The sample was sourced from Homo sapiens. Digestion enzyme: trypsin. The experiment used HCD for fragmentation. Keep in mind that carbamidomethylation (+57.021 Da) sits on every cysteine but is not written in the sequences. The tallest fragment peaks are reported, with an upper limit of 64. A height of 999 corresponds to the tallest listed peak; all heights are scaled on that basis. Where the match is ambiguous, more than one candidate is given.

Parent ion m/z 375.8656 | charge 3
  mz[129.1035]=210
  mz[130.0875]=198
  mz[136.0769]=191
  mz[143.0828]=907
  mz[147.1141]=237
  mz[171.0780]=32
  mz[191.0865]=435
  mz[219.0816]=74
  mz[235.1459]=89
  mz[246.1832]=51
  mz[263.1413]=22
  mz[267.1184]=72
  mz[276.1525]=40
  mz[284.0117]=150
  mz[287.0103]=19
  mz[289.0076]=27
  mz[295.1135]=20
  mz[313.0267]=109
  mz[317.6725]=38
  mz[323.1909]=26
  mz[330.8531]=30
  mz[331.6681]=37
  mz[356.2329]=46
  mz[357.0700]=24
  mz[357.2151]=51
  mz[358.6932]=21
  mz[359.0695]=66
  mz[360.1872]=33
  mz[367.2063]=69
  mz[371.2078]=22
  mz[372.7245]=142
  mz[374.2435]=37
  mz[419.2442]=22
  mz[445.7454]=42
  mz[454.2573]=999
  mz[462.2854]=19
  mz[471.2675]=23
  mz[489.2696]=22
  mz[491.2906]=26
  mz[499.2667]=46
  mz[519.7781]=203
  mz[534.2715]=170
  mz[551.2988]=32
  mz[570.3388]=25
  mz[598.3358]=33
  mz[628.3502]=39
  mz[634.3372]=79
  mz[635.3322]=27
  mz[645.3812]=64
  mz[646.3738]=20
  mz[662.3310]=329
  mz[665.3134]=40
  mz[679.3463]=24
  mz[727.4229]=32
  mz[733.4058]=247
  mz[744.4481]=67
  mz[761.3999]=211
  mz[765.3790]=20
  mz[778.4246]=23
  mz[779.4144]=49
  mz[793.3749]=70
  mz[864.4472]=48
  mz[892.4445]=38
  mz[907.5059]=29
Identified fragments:
454.2573,y7++
191.0865,a2
147.1141,y1
129.1035,y1-H2O
519.7781,y8++
130.0875,y1-NH3
136.0769,imm(Y)
534.2715,internal YVRD
372.7245,y6++
235.1459,internal YV-CO
219.0816,b2
267.1184,internal MY-CO
744.4481,y6
246.1832,y2
357.2151,y3-NH3
499.2667,internal VRDQ
356.2329,y3-H2O
445.7454,y7-NH3++
628.3502,y5-NH3
374.2435,y3
727.4229,y6-NH3
907.5059,y7
323.1909,y5++
263.1413,internal YV
371.2078,internal VRD
419.2442,internal YVR
489.2696,y4
295.1135,internal MY
Putative peptide: SMYVRDQVK, very high, 99%
Modified residues: none
Chemical formula: C48H80N14O15S
Precursor error: +9.0 ppm
Explained intensity: 54%
Source protein: SEC14-like protein 3 (SEC14L3, Q9UDX4)
Protein positions: 267-275